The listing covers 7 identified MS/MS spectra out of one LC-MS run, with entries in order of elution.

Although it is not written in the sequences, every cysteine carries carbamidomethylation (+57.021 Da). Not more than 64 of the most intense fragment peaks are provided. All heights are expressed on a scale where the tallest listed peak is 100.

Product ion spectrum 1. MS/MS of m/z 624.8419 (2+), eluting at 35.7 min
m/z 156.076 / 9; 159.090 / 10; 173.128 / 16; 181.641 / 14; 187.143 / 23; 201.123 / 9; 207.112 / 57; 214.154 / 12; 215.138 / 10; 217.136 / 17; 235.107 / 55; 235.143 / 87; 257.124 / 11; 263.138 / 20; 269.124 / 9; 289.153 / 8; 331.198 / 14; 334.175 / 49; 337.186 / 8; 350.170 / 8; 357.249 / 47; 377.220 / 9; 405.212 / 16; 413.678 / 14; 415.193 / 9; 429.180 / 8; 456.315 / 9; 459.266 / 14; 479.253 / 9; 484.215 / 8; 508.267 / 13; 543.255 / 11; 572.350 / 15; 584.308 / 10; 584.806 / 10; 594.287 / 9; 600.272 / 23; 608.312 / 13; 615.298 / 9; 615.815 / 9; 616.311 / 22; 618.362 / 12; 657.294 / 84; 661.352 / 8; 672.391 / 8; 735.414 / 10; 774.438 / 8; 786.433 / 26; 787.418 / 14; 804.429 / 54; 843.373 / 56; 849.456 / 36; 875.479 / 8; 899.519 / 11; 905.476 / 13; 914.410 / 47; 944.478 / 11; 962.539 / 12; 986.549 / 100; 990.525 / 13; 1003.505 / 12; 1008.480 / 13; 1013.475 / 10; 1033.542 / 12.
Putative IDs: {"YVSLNSEVPIK": "99%"}
Backbone bonds with an ion: 6 of 10
Peak annotations:
m/z 156.076 / 9 [?]; 159.090 / 10 [?]; 173.128 / 16 [?]; 181.641 / 14 [?]; 187.143 / 23 [?]; 201.123 / 9 [?]; 207.112 / 57 [?]; 214.154 / 12 [?]; 215.138 / 10 [?]; 217.136 / 17 [?]; 235.107 / 55 [?]; 235.143 / 87 [a2]; 257.124 / 11 [?]; 263.138 / 20 [b2]; 269.124 / 9 [?]; 289.153 / 8 [?]; 331.198 / 14 [?]; 334.175 / 49 [?]; 337.186 / 8 [?]; 350.170 / 8 [b3]; 357.249 / 47 [y3]; 377.220 / 9 [?]; 405.212 / 16 [?]; 413.678 / 14 [?]; 415.193 / 9 [?]; 429.180 / 8 [?]; 456.315 / 9 [y4]; 459.266 / 14 [?]; 479.253 / 9 [?]; 484.215 / 8 [?]; 508.267 / 13 [?]; 543.255 / 11 [?]; 572.350 / 15 [?]; 584.308 / 10 [?]; 584.806 / 10 [?]; 594.287 / 9 [?]; 600.272 / 23 [?]; 608.312 / 13 [?]; 615.298 / 9 [?]; 615.815 / 9 [?]; 616.311 / 22 [?]; 618.362 / 12 [?]; 657.294 / 84 [?]; 661.352 / 8 [?]; 672.391 / 8 [y6]; 735.414 / 10 [?]; 774.438 / 8 [?]; 786.433 / 26 [y7]; 787.418 / 14 [?]; 804.429 / 54 [?]; 843.373 / 56 [?]; 849.456 / 36 [?]; 875.479 / 8 [?]; 899.519 / 11 [y8]; 905.476 / 13 [?]; 914.410 / 47 [?]; 944.478 / 11 [?]; 962.539 / 12 [?]; 986.549 / 100 [y9]; 990.525 / 13 [?]; 1003.505 / 12 [?]; 1008.480 / 13 [?]; 1013.475 / 10 [?]; 1033.542 / 12 [?].

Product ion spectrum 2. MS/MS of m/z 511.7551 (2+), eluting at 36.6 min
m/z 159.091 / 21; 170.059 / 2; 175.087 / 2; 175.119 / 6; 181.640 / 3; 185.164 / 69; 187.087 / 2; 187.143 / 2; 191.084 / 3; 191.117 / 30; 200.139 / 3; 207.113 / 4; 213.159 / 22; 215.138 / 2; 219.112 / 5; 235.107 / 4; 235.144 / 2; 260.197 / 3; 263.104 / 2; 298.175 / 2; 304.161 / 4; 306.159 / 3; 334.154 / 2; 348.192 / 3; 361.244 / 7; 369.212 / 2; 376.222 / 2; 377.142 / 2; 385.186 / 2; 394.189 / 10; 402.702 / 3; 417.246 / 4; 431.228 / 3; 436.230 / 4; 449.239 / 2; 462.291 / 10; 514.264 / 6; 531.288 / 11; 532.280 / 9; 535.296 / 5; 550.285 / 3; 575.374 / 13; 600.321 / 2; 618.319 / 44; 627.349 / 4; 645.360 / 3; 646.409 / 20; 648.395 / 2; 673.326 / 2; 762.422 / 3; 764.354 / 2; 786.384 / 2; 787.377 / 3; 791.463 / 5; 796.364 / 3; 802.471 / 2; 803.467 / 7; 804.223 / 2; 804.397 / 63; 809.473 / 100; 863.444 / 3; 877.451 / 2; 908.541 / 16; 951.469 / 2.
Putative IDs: {"AFWSNIER": "99%"}
Backbone bonds with an ion: 7 of 7
Peak annotations:
m/z 159.091 / 21 [W immonium]; 170.059 / 2 [?]; 175.087 / 2 [?]; 175.119 / 6 [y1]; 181.640 / 3 [?]; 185.164 / 69 [?]; 187.087 / 2 [?]; 187.143 / 2 [?]; 191.084 / 3 [?]; 191.117 / 30 [a2]; 200.139 / 3 [?]; 207.113 / 4 [?]; 213.159 / 22 [?]; 215.138 / 2 [?]; 219.112 / 5 [b2]; 235.107 / 4 [?]; 235.144 / 2 [?]; 260.197 / 3 [?]; 263.104 / 2 [?]; 298.175 / 2 [?]; 304.161 / 4 [y2]; 306.159 / 3 [?]; 334.154 / 2 [?]; 348.192 / 3 [?]; 361.244 / 7 [?]; 369.212 / 2 [?]; 376.222 / 2 [?]; 377.142 / 2 [?]; 385.186 / 2 [?]; 394.189 / 10 [y6-NH3++]; 402.702 / 3 [y6++]; 417.246 / 4 [y3]; 431.228 / 3 [?]; 436.230 / 4 [?]; 449.239 / 2 [?]; 462.291 / 10 [?]; 514.264 / 6 [y4-NH3]; 531.288 / 11 [y4]; 532.280 / 9 [?]; 535.296 / 5 [?]; 550.285 / 3 [?]; 575.374 / 13 [?]; 600.321 / 2 [?]; 618.319 / 44 [y5]; 627.349 / 4 [?]; 645.360 / 3 [?]; 646.409 / 20 [?]; 648.395 / 2 [?]; 673.326 / 2 [?]; 762.422 / 3 [?]; 764.354 / 2 [?]; 786.384 / 2 [y6-H2O]; 787.377 / 3 [y6-NH3]; 791.463 / 5 [?]; 796.364 / 3 [?]; 802.471 / 2 [?]; 803.467 / 7 [?]; 804.223 / 2 [?]; 804.397 / 63 [y6]; 809.473 / 100 [?]; 863.444 / 3 [?]; 877.451 / 2 [?]; 908.541 / 16 [?]; 951.469 / 2 [y7].

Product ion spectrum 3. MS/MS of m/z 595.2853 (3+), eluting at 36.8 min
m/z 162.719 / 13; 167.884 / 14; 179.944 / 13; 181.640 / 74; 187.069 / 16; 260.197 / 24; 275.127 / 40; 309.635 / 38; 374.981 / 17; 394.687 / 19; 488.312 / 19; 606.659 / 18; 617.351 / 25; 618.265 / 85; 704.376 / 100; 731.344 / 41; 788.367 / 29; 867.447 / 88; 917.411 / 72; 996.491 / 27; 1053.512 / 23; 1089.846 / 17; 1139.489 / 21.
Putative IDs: {"HHVEDLGEYSEDLLK": "99%"}
Backbone bonds with an ion: 9 of 14
Peak annotations:
m/z 162.719 / 13 [?]; 167.884 / 14 [?]; 179.944 / 13 [?]; 181.640 / 74 [?]; 187.069 / 16 [?]; 260.197 / 24 [y2]; 275.127 / 40 [b2]; 309.635 / 38 [b5++]; 374.981 / 17 [?]; 394.687 / 19 [b7++]; 488.312 / 19 [y4]; 606.659 / 18 [?]; 617.351 / 25 [y5]; 618.265 / 85 [b5]; 704.376 / 100 [y6]; 731.344 / 41 [b6]; 788.367 / 29 [b7]; 867.447 / 88 [y7]; 917.411 / 72 [b8]; 996.491 / 27 [y8]; 1053.512 / 23 [y9]; 1089.846 / 17 [?]; 1139.489 / 21 [?].

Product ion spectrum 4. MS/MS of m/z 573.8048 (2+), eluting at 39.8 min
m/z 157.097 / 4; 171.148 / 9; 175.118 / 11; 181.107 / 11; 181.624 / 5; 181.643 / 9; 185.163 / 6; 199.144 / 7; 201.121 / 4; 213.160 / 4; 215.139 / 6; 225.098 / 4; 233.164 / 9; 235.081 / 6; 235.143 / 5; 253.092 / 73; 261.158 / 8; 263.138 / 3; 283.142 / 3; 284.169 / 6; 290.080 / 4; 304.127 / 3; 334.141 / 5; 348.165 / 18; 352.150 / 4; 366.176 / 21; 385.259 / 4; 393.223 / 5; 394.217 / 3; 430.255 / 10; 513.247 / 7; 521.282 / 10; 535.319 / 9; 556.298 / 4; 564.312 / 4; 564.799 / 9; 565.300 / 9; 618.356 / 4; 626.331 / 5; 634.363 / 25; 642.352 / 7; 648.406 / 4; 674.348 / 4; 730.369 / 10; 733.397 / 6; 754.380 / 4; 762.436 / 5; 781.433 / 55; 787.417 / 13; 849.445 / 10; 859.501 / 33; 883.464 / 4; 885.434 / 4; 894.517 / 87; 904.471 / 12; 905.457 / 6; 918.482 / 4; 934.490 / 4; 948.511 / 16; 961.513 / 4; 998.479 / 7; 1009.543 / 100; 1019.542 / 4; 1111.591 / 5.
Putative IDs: {"HDIFLQFAR": "99%"}
Backbone bonds with an ion: 7 of 8
Peak annotations:
m/z 157.097 / 4 [?]; 171.148 / 9 [?]; 175.118 / 11 [y1]; 181.107 / 11 [?]; 181.624 / 5 [?]; 181.643 / 9 [?]; 185.163 / 6 [?]; 199.144 / 7 [?]; 201.121 / 4 [?]; 213.160 / 4 [?]; 215.139 / 6 [?]; 225.098 / 4 [a2]; 233.164 / 9 [int(IF-CO)]; 235.081 / 6 [b2-H2O]; 235.143 / 5 [?]; 253.092 / 73 [b2]; 261.158 / 8 [int(IF)]; 263.138 / 3 [?]; 283.142 / 3 [?]; 284.169 / 6 [?]; 290.080 / 4 [?]; 304.127 / 3 [?]; 334.141 / 5 [?]; 348.165 / 18 [b3-H2O]; 352.150 / 4 [?]; 366.176 / 21 [b3]; 385.259 / 4 [?]; 393.223 / 5 [y3]; 394.217 / 3 [?]; 430.255 / 10 [?]; 513.247 / 7 [b4]; 521.282 / 10 [y4]; 535.319 / 9 [?]; 556.298 / 4 [?]; 564.312 / 4 [?]; 564.799 / 9 [parent-H2O++]; 565.300 / 9 [parent-H2O++ M+1]; 618.356 / 4 [?]; 626.331 / 5 [b5]; 634.363 / 25 [y5]; 642.352 / 7 [?]; 648.406 / 4 [?]; 674.348 / 4 [?]; 730.369 / 10 [?]; 733.397 / 6 [?]; 754.380 / 4 [b6]; 762.436 / 5 [?]; 781.433 / 55 [y6]; 787.417 / 13 [?]; 849.445 / 10 [?]; 859.501 / 33 [?]; 883.464 / 4 [?]; 885.434 / 4 [?]; 894.517 / 87 [y7]; 904.471 / 12 [?]; 905.457 / 6 [?]; 918.482 / 4 [?]; 934.490 / 4 [?]; 948.511 / 16 [?]; 961.513 / 4 [?]; 998.479 / 7 [?]; 1009.543 / 100 [y8]; 1019.542 / 4 [?]; 1111.591 / 5 [?].

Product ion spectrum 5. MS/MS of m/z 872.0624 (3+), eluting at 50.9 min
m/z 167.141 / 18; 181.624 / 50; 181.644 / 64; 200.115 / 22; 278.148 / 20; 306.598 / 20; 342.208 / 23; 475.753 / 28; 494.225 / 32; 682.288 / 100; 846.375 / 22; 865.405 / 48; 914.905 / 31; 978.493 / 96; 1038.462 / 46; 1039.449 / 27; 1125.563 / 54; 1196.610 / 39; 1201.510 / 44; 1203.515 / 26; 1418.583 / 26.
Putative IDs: {"VAANGHTVDIFAGCYDQIGMSEMK": "90%"}
Backbone bonds with an ion: 10 of 23
Peak annotations:
m/z 167.141 / 18 [?]; 181.624 / 50 [?]; 181.644 / 64 [?]; 200.115 / 22 [?]; 278.148 / 20 [y2]; 306.598 / 20 [?]; 342.208 / 23 [?]; 475.753 / 28 [?]; 494.225 / 32 [y4]; 682.288 / 100 [y6]; 846.375 / 22 [b16++]; 865.405 / 48 [b9]; 914.905 / 31 [?]; 978.493 / 96 [b10]; 1038.462 / 46 [y9]; 1039.449 / 27 [?]; 1125.563 / 54 [b11]; 1196.610 / 39 [b12]; 1201.510 / 44 [y10]; 1203.515 / 26 [?]; 1418.583 / 26 [y12].

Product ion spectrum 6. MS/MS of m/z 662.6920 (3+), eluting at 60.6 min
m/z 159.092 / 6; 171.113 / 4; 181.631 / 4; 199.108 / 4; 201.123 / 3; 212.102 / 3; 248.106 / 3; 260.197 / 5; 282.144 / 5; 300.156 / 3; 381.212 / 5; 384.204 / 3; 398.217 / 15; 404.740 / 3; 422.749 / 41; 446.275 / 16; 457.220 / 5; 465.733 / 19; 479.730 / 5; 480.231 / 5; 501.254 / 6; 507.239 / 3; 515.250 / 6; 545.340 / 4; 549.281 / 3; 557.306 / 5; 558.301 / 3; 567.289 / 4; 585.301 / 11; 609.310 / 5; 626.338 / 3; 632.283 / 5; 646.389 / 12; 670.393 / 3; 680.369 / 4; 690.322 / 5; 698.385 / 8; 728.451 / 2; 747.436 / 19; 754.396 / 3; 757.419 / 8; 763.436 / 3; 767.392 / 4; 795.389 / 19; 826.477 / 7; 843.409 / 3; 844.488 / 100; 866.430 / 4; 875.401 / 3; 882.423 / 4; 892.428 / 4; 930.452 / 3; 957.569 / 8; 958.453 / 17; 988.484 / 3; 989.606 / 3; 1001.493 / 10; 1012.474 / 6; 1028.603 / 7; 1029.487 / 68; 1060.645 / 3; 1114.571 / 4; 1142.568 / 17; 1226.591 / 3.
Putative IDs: {"FLHPNWYALPTTVWLK": "99%"}
Backbone bonds with an ion: 11 of 15
Peak annotations:
m/z 159.092 / 6 [W immonium]; 171.113 / 4 [int(PT-CO)]; 181.631 / 4 [?]; 199.108 / 4 [int(PT)]; 201.123 / 3 [int(TV)]; 212.102 / 3 [int(PN)]; 248.106 / 3 [?]; 260.197 / 5 [y2]; 282.144 / 5 [int(PTT-H2O)]; 300.156 / 3 [int(PTT)]; 381.212 / 5 [?]; 384.204 / 3 [?]; 398.217 / 15 [b3]; 404.740 / 3 [?]; 422.749 / 41 [y7++]; 446.275 / 16 [y3]; 457.220 / 5 [?]; 465.733 / 19 [?]; 479.730 / 5 [b7++]; 480.231 / 5 [b7++ M+1]; 501.254 / 6 [?]; 507.239 / 3 [?]; 515.250 / 6 [b8++]; 545.340 / 4 [y4]; 549.281 / 3 [?]; 557.306 / 5 [?]; 558.301 / 3 [?]; 567.289 / 4 [?]; 585.301 / 11 [int(PTTVW)]; 609.310 / 5 [b5]; 626.338 / 3 [?]; 632.283 / 5 [int(PNWYA)]; 646.389 / 12 [y5]; 670.393 / 3 [?]; 680.369 / 4 [y11-H2O++]; 690.322 / 5 [?]; 698.385 / 8 [int(PTTVWL)]; 728.451 / 2 [?]; 747.436 / 19 [y6]; 754.396 / 3 [?]; 757.419 / 8 [?]; 763.436 / 3 [?]; 767.392 / 4 [a6]; 795.389 / 19 [b6]; 826.477 / 7 [y7-H2O]; 843.409 / 3 [?]; 844.488 / 100 [y7]; 866.430 / 4 [?]; 875.401 / 3 [?]; 882.423 / 4 [?]; 892.428 / 4 [?]; 930.452 / 3 [a7]; 957.569 / 8 [y8]; 958.453 / 17 [b7]; 988.484 / 3 [?]; 989.606 / 3 [?]; 1001.493 / 10 [a8]; 1012.474 / 6 [b8-NH3]; 1028.603 / 7 [y9]; 1029.487 / 68 [b8]; 1060.645 / 3 [?]; 1114.571 / 4 [a9]; 1142.568 / 17 [b9]; 1226.591 / 3 [?].

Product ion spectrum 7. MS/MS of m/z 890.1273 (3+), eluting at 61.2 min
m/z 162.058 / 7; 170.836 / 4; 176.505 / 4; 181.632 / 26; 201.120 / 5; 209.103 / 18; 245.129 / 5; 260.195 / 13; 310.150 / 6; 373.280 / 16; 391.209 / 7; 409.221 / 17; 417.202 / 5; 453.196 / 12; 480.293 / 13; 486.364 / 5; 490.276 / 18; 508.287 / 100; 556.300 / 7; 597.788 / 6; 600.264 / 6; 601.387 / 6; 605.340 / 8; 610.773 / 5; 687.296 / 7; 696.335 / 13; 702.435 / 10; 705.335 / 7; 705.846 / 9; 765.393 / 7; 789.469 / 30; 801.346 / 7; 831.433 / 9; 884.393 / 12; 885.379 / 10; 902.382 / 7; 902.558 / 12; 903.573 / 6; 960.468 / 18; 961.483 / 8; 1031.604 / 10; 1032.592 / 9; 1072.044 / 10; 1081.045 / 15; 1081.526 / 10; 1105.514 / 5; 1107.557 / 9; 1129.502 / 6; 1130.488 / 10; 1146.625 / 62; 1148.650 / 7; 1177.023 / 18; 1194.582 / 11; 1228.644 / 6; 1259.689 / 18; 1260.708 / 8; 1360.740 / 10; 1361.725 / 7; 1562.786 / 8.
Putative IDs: {"HATVVPPEEFSNTIDELSTDIILK": "99%"}
Backbone bonds with an ion: 20 of 23
Peak annotations:
m/z 162.058 / 7 [?]; 170.836 / 4 [?]; 176.505 / 4 [?]; 181.632 / 26 [?]; 201.120 / 5 [?]; 209.103 / 18 [b2]; 245.129 / 5 [?]; 260.195 / 13 [y2]; 310.150 / 6 [b3]; 373.280 / 16 [y3]; 391.209 / 7 [b4-H2O]; 409.221 / 17 [b4]; 417.202 / 5 [?]; 453.196 / 12 [int(PPEE)]; 480.293 / 13 [a5]; 486.364 / 5 [y4]; 490.276 / 18 [b5-H2O]; 508.287 / 100 [b5]; 556.300 / 7 [?]; 597.788 / 6 [b11++]; 600.264 / 6 [int(PPEEF)]; 601.387 / 6 [y5]; 605.340 / 8 [b6]; 610.773 / 5 [?]; 687.296 / 7 [int(PPEEFS)]; 696.335 / 13 [b13-H2O++]; 702.435 / 10 [y6]; 705.335 / 7 [b13++]; 705.846 / 9 [?]; 765.393 / 7 [?]; 789.469 / 30 [y7]; 801.346 / 7 [?]; 831.433 / 9 [b8]; 884.393 / 12 [?]; 885.379 / 10 [?]; 902.382 / 7 [?]; 902.558 / 12 [y8]; 903.573 / 6 [?]; 960.468 / 18 [b9]; 961.483 / 8 [?]; 1031.604 / 10 [y9]; 1032.592 / 9 [?]; 1072.044 / 10 [y19-H2O++]; 1081.045 / 15 [y19++]; 1081.526 / 10 [?]; 1105.514 / 5 [?]; 1107.557 / 9 [b10]; 1129.502 / 6 [?]; 1130.488 / 10 [?]; 1146.625 / 62 [y10]; 1148.650 / 7 [?]; 1177.023 / 18 [?]; 1194.582 / 11 [b11]; 1228.644 / 6 [?]; 1259.689 / 18 [y11]; 1260.708 / 8 [?]; 1360.740 / 10 [y12]; 1361.725 / 7 [?]; 1562.786 / 8 [?].

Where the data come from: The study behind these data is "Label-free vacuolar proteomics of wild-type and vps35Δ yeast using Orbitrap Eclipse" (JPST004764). Sample: Saccharomyces cerevisiae. Protease for the digest: trypsin. Note that the data were acquired on Orbitrap Eclipse with HCD fragmentation.